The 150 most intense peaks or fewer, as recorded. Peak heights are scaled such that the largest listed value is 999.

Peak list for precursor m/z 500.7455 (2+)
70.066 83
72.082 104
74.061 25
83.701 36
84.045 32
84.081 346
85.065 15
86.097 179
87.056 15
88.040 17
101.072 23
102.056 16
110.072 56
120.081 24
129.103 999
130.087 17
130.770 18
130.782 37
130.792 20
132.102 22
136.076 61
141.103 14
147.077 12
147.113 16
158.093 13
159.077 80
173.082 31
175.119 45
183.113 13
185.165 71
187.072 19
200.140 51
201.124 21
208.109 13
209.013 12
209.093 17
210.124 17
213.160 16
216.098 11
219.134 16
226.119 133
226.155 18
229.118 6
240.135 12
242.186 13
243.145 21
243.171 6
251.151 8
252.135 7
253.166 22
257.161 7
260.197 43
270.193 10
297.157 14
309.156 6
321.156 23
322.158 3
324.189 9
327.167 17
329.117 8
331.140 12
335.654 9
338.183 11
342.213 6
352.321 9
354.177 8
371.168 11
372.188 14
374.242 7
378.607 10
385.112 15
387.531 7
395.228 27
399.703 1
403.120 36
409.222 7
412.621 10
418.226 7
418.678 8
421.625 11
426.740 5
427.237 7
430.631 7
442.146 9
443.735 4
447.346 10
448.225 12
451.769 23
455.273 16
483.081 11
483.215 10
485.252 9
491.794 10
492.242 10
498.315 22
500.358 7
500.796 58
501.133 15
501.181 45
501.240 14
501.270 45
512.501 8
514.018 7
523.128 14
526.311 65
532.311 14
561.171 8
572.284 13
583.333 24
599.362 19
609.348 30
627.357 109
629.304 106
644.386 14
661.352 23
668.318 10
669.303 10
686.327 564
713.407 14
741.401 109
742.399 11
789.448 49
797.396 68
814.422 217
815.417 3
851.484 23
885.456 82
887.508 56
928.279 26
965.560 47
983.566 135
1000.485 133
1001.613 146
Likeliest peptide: DAKGGSFYR [99%]
Modified residues: none
Molecular formula: C44H65N13O14
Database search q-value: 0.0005
Protein match: E3 ubiquitin-protein ligase MIB1 (MIB1, Q86YT6)
Position in protein: 220-228
Precursor neutral mass: 999.476 Da
Residues whose order the peaks leave open: none
Ion assignments: {"175.119": "y(1) +R", "338.183": "y(2) +Y", "485.252": "y(3) +F", "572.284": "y(4) +S", "629.304": "y(5) +G", "686.327": "y(6) +G", "814.422": "y(7) +K", "885.456": "y(8) +A", "187.072": "b(2) +DA", "372.188": "b(4) +KG", "158.093": "y(1)-NH3", "321.156": "y(2)-NH3", "668.318": "y(6)-H2O", "669.303": "y(6)-NH3", "797.396": "y(7)-NH3", "297.157": "b(3)-H2O", "354.177": "b(4)-H2O", "88.040": "a(1)", "159.077": "a(2)", "1000.485": "precursor", "243.145": "internal KGG", "257.161": "internal AKG", "84.081": "imm K-NH3", "120.081": "imm F", "136.076": "imm Y", "322.158": "y(2)-NH3 isotope"}

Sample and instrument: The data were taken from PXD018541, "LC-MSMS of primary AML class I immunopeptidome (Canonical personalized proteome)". Origin (species): Homo sapiens. Sample conditions: material: leukemic blasts; clinical group: acute myeloid leukemia; extract: MHC class I peptides. The samples were not digested with a protease. Data acquired on Q Exactive HF.